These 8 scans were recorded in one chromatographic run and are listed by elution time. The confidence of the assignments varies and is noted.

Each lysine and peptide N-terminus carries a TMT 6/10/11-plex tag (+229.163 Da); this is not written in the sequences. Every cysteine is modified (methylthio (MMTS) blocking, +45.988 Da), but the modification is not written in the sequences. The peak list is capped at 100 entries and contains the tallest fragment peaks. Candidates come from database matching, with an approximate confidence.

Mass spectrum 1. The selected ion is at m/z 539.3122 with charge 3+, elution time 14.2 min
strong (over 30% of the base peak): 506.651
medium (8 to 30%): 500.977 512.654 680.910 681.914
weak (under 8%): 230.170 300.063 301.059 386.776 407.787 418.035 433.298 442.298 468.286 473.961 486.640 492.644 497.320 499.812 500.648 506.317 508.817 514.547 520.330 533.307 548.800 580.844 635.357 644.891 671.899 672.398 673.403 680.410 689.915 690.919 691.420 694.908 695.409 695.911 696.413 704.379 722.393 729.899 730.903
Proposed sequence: AKRS[+79.9663]DSGK
Confidence: high, 95%
Species: Mus musculus
Fragment assignments: y2 433.30 | y3 520.33 | y4 635.36 | b3++ 407.79 | b5++ 548.80 | y5-H3PO4 704.38 | b4-H3PO4++ 442.30 | b5-H3PO4++ 499.81 | prec-H3PO4+++ 506.65 | prec-H2O+++ 533.31 | tag ion 230.17

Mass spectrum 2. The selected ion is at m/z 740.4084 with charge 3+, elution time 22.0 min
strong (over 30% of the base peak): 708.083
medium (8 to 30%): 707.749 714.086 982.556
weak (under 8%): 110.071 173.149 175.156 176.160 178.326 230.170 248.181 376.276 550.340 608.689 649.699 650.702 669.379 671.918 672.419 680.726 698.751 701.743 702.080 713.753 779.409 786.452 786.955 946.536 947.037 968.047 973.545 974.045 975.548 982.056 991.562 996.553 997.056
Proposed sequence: S[+79.9663]KEKAEGGDSSK
Confidence: high, 90%
Species: Mus musculus
Fragment assignments: y1 376.28 | y3 550.34 | y6 779.41 | b6-H3PO4++ 671.92 | b9-H3PO4++ 786.45 | prec-H3PO4+++ 707.75 | tag ion 230.17 | b6-H3PO4++ M+1 672.42 | b9-H3PO4++ M+1 786.96

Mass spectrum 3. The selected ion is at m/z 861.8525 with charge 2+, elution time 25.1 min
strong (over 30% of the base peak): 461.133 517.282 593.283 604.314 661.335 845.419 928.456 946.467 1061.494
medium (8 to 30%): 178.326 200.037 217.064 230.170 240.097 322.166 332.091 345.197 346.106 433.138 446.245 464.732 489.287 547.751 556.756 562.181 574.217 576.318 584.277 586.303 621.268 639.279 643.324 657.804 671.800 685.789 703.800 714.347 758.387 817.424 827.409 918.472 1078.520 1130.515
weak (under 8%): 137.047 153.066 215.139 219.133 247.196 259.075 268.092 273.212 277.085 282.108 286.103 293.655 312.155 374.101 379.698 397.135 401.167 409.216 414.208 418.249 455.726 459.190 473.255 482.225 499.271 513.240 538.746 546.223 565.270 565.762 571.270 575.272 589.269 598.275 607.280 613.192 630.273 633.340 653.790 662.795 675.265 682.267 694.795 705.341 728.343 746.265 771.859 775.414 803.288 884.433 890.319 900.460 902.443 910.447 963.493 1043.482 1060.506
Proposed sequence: DTASGPSTDS[+79.9663]M[+15.9949]ELS
Confidence: very high, 98%
Species: Mus musculus
Fragment assignments: y2 219.13 | b1 345.20 | b2 446.25 | b3 517.28 | b4 604.31 | b5 661.34 | b6 758.39 | b7 845.42 | b8 946.47 | b9 1061.49 | b3-H2O 499.27 | b4-H2O 586.30 | b5-H2O 643.32 | b7-H2O 827.41 | b8-H2O 928.46 | b9-H2O 1043.48 | b10-H3PO4 1130.52 | a2 418.25 | a3 489.29 | a4 576.32 | a5 633.34 | a7 817.42 | a8 918.47 | int. M[+15.9949]E-H2O 259.08 | int. M[+15.9949]E 277.09 | int. PSTD 401.17 | tag ion 230.17

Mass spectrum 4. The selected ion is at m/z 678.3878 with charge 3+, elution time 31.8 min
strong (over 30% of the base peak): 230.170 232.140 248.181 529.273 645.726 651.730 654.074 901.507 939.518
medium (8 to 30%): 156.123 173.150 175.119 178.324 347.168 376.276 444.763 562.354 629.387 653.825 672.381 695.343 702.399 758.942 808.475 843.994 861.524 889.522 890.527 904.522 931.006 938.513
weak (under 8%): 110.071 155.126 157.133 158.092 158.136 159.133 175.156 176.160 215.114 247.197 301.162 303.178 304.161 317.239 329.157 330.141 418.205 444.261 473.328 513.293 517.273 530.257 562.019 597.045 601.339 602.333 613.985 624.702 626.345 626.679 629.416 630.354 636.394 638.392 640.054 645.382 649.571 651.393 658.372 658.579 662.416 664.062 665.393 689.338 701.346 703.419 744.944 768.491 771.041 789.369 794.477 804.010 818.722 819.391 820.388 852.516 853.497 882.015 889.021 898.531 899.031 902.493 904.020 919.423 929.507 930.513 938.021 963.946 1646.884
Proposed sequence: SKKY[+79.9663]EIVADGR
Confidence: high, 85%
Lower-ranked matches: S[+79.9663]KKYEIVADGR (very low, 10%)
The peaks do not settle the modification site.
Species: Mus musculus
Fragment assignments (best match): y1 175.12 | y2 232.14 | y3 347.17 | y4 418.21 | y5 517.27 | y6 630.35 | b5++ 702.40 | b6++ 758.94 | b7++ 808.48 | b8++ 843.99 | b9++ 901.51 | y1-NH3 158.09 | y2-NH3 215.11 | y3-H2O 329.16 | y3-NH3 330.14 | prec-H3PO4+++ 645.73 | prec-H2O+++ 672.38 | tag ion 230.17

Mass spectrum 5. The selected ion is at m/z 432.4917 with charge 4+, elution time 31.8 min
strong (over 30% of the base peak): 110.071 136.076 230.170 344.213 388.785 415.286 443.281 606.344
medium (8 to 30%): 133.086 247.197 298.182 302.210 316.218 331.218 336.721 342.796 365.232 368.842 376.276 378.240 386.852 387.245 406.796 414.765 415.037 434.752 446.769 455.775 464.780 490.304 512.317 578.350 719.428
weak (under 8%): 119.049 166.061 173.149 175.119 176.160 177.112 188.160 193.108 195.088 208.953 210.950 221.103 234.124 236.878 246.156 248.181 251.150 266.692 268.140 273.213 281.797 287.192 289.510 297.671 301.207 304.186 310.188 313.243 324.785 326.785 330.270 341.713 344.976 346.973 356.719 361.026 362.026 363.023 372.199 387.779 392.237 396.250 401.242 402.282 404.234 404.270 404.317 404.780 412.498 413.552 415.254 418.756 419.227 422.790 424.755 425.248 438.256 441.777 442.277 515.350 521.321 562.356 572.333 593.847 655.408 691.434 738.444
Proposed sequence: GGVYLHTS[+79.9663]ARK
Confidence: moderate, 75%
Lower-ranked matches: GGVYLHT[+79.9663]SARK (very low, 20%)
The peaks do not settle the modification site.
Species: Mus musculus
Fragment assignments (best match): y1 376.28 | y2++ 266.69 | y3++ 302.21 | b1 287.19 | b2 344.21 | b3 443.28 | b4 606.34 | b5 719.43 | y2-NH3 515.35 | y4-H3PO4++ 336.72 | y5-H3PO4++ 387.25 | y6-H3PO4++ 455.78 | y7-H3PO4++ 512.32 | y8-H3PO4++ 593.85 | a2 316.22 | a3 415.29 | a4 578.35 | a5 691.43 | int. LH 251.15 | H immonium 110.07 | Y immonium 136.08 | tag ion 230.17

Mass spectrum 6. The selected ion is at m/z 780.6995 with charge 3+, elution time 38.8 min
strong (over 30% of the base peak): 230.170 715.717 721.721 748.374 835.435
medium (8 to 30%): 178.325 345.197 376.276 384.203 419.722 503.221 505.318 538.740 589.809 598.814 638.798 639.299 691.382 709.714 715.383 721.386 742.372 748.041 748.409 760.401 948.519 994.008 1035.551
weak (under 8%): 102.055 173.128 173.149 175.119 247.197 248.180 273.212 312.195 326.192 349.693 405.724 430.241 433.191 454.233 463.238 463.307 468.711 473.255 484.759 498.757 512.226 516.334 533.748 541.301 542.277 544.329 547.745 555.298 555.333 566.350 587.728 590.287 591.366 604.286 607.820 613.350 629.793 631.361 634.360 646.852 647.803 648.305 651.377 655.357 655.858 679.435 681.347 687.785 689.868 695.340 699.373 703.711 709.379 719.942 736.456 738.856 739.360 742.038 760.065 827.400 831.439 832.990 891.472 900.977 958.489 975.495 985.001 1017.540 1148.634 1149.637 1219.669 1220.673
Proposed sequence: DQS[+79.9663]RS[+79.9663]ASALSISGGEEK
Confidence: very high, 98%
Fragment assignments: y1 376.28 | y2 505.32 | y3 634.36 | y4 691.38 | y5 748.41 | y6 835.44 | y7 948.52 | y8 1035.55 | y9 1148.63 | y10 1219.67 | b1 345.20 | b2 473.26 | y8-H2O 1017.54 | b3-H3PO4 542.28 | b4-H3PO4++ 349.69 | b5-H3PO4++ 433.19 | b6-H3PO4++ 468.71 | b7-H3PO4++ 512.23 | b8-H3PO4++ 547.75 | b8-H2O++ 587.73 | b9-H3PO4++ 604.29 | b10-H3PO4++ 647.80 | b10-H2O++ 687.79 | prec-H3PO4+++ 748.04 | E immonium 102.06 | tag ion 230.17 | b10-H3PO4++ M+1 648.31 | y9 M+1 1149.64 | y10 M+1 1220.67

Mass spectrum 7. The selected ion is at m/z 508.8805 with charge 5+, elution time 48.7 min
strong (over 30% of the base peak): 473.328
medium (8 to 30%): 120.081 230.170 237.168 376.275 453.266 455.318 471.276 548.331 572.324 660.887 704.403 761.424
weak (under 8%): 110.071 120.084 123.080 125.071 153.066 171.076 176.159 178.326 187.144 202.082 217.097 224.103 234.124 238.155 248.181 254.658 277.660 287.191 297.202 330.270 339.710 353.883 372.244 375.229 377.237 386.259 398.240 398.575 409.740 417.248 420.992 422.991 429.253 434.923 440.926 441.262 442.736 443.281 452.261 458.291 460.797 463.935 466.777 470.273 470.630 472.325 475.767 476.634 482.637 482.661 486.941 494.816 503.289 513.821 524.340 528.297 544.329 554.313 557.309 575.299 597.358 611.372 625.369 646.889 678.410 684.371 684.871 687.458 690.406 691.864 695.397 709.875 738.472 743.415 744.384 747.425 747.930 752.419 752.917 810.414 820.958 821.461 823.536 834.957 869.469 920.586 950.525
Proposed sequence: GPSTPKS[+79.9663]PGASNFSTLPK
Confidence: very high, 98%
Species: Mus musculus
Fragment assignments: y1 376.28 | y2 473.33 | y2++ 237.17 | y4 687.46 | b1 287.19 | b3 471.28 | b4 572.32 | b6++ 513.82 | b10++ 709.88 | b12++ 810.41 | y2-H2O 455.32 | b3-H2O 453.27 | b4-H2O 554.31 | b7-H3PO4++ 548.33 | b9-H3PO4++ 625.37 | b10-H3PO4++ 660.89 | b11-H3PO4++ 704.40 | b11-H2O++ 744.38 | b12-H3PO4++ 761.42 | b13-H3PO4++ 834.96 | a3 443.28 | a4 544.33 | int. SN 202.08 | F immonium 120.08 | tag ion 230.17

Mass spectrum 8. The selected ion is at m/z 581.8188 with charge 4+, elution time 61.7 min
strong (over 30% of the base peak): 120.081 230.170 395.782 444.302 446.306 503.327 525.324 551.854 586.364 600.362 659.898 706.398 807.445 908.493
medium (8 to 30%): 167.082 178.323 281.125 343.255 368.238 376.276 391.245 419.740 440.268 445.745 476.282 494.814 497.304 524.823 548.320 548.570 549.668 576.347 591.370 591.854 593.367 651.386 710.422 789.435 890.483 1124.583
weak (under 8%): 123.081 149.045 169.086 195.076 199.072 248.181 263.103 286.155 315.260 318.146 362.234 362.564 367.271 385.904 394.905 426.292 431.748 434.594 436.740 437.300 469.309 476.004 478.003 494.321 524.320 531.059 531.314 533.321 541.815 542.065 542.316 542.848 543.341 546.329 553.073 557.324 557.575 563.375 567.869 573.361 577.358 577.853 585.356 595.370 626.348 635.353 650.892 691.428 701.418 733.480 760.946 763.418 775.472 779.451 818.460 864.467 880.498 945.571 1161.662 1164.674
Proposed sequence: LTFDTTFS[+79.9663]PNTGKK
Confidence: high, 85%
Lower-ranked matches: LTFDTTFSPNT[+79.9663]GKK (very low, 10%)
The peaks do not settle the modification site.
Species: Mus musculus
Fragment assignments (best match): y1 376.28 | y2++ 367.27 | y3++ 395.78 | y4++ 446.31 | y5++ 503.33 | y6++ 551.85 | y6+++ 368.24 | y7++ 635.35 | b1 343.26 | b2 444.30 | b3 591.37 | b4 706.40 | b5 807.45 | b6 908.49 | y4-H2O++ 437.30 | y5-H2O++ 494.32 | y5-NH3++ 494.81 | y6-H2O++ 542.85 | y6-NH3++ 543.34 | y7-H3PO4++ 586.36 | y7-H2O++ 626.35 | y8-H3PO4++ 659.90 | y9-H3PO4++ 710.42 | y10-H3PO4++ 760.95 | y11-H3PO4++ 818.46 | b2-H2O 426.29 | b3-H2O 573.36 | b5-H2O 789.44 | b6-H2O 890.48 | b8-H3PO4 1124.58 | a1 315.26 | a3 563.38 | a5 779.45 | a6 880.50 | prec-H3PO4++++ 557.32 | int. FD 263.10 | F immonium 120.08 | tag ion 230.17 | prec-H3PO4++++ M+1 557.58

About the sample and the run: Derived from Mus musculus. Sample conditions: strain: C57BL/6J; material: quadriceps muscle; extract: TiO2 phosphopeptide enrichment (acetyl-lysine flow-through); sex: male; mixed groups: young, aged, aged + Corylin, pooled reference. The protein sample was treated with trypsin for digestion. The experiment used Orbitrap Fusion Lumos as its mass spectrometer.